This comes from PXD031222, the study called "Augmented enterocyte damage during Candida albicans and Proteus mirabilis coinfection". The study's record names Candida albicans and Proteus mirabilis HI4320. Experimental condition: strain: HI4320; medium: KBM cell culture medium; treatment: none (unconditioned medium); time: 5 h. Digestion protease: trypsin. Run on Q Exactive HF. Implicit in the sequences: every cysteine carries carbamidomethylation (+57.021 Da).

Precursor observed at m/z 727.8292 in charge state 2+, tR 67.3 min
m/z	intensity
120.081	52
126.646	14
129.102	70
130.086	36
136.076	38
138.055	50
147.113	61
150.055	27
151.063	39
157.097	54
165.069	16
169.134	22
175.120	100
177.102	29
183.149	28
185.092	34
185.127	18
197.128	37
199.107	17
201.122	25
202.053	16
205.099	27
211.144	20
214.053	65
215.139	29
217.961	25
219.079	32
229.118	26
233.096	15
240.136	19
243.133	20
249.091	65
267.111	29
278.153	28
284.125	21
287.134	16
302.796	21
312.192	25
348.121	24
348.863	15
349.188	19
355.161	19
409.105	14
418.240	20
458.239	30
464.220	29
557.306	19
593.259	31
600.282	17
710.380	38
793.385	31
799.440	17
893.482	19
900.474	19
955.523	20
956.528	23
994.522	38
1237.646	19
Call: TM(+15.99)LDNASIEDAMK
Probability correct: 99%
Mods: oxidation on M2
Calculated monoisotopic mass: 1453.6429 Da
Bond coverage: 7 of 12
Order not shown by the fragments: T1-M2, L3-A6, S7-I8
Ion assignments: 147.113 is y1, 278.153 is y2, 349.188 is y3, 464.220 is y4, 593.259 is y5, 793.385 is y7, 249.091 is b2, 129.102 is y1-H2O, 130.086 is y1-NH3, 185.092 is b2-CH4SO